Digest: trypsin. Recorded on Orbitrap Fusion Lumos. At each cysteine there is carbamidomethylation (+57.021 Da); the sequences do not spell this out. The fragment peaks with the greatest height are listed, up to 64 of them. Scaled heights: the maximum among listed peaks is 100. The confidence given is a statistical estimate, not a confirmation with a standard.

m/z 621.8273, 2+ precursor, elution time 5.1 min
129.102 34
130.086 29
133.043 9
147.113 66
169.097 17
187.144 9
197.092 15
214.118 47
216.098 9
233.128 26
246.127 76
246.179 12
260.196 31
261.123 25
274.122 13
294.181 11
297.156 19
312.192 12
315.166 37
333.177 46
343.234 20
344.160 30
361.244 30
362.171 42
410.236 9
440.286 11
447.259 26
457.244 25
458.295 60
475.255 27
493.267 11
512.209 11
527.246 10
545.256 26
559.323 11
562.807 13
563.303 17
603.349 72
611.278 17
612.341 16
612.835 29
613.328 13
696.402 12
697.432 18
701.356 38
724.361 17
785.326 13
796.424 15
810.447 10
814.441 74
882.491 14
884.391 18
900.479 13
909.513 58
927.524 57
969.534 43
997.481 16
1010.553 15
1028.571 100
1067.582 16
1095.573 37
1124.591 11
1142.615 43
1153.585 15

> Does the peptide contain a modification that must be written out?
No, none to report.

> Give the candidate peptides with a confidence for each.
1. CLSSEHAVIVK (prob. 99%)

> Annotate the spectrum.
129.102 -> y1-H2O, 130.086 -> y1-NH3, 133.043 -> a1, 147.113 -> y1, 246.127 -> a2, 246.179 -> y2, 274.122 -> b2, 785.326 -> b7, 882.491 -> y8, 884.391 -> b8, 969.534 -> y9, 997.481 -> b9